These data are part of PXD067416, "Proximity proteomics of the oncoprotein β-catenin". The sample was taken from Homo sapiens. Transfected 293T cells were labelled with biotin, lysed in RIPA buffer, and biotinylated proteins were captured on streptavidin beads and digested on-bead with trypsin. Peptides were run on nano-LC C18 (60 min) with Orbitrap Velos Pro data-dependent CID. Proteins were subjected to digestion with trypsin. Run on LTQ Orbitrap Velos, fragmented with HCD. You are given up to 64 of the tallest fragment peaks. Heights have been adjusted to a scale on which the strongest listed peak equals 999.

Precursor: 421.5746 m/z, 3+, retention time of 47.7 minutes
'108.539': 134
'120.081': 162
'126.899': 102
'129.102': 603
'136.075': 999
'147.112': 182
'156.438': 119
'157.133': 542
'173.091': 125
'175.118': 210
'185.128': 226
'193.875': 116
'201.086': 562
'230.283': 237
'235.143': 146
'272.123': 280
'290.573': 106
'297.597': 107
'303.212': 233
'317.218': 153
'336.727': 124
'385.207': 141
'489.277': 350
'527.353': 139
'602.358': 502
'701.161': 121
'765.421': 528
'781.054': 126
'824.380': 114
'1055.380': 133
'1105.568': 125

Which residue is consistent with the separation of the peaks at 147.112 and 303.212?
The gap comes to 156.100. The residue that fits is arginine (R), residue mass 156.101.

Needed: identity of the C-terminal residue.
K (lysine).

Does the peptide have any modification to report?
No, none to report.

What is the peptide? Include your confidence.
LAEALYIADRK
Probability correct: 0.99

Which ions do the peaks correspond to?
136.08 is imm(Y), 129.10 is y1-H2O+, 201.09 is AE internal, 157.13 is a2+, 765.42 is y6+, 602.36 is y5+, 489.28 is y4+, 272.12 is AEA internal, 303.21 is y2+, 185.13 is b2+, 147.11 is y1+, 385.21 is b4+, 173.09 is AE-CO internal